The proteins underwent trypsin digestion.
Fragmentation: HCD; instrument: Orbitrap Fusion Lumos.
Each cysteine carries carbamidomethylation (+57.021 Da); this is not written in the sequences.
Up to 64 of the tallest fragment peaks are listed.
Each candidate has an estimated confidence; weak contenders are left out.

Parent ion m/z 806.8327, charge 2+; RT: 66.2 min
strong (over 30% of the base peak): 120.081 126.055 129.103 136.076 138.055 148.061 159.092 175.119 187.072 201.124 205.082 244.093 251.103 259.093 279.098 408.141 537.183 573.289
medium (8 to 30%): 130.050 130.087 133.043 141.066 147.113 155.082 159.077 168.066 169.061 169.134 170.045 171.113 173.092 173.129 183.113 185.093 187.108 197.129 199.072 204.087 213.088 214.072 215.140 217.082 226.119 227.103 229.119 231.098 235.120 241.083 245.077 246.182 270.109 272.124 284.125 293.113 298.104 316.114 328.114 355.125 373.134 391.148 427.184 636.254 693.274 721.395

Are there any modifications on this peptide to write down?
No modifications to list.

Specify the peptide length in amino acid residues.
Number of residues: 15.

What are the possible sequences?
* DYEEVGVDSVEGEGE [99%]

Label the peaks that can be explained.
- y1-H2O+, 130.050
- immonium Y, 136.076
- y1+, 148.061
- y2-H2O+, 187.072
- y2+, 205.082
- int. GEG, 244.093
- a2+, 251.103
- int. GVD, 272.124
- b2+, 279.098
- y3-H2O+, 316.114
- y4-H2O+, 373.134
- y4+, 391.148
- b3+, 408.141
- b4+, 537.183
- b5+, 636.254
- b6+, 693.274

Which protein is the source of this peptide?
Tubulin alpha-1A chain (TUBA1A, P02552, Gallus gallus), residues 431 to 445; the same sequence is also encoded elsewhere (other genes: 2).

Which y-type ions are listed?
y1, y2 and y4.

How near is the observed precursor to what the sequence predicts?
A theoretical m/z of 806.8285 puts the error at +5.2 ppm.

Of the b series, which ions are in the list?
b2, b3, b4, b5 and b6.